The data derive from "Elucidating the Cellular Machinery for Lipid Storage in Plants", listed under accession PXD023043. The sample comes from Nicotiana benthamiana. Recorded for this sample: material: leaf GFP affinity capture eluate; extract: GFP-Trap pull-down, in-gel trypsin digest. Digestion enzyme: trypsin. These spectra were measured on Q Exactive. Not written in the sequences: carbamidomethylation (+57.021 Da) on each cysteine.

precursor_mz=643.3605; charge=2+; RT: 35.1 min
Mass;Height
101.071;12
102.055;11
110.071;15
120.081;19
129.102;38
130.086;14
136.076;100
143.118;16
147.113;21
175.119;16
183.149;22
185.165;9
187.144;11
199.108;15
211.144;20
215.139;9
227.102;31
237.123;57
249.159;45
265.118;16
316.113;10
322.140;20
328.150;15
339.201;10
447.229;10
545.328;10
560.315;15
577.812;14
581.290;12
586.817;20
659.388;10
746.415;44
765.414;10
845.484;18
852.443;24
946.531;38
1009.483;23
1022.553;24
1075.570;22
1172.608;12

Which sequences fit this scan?
IPETVSVLTGNR (99%)

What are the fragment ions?
y7 (746.415), y9 (946.531), a2 (183.149), y10 (1075.570), y11^2 (586.817), b2 (211.144), y8 (845.484), y1 (175.119), y5 (560.315), int. PET (328.150), y11-H2O^2 (577.812), imm(E) (102.055), y6 (659.388), y4 (447.229)

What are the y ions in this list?
y1, y4, y5, y6, y7, y8, y9, y10 and y11.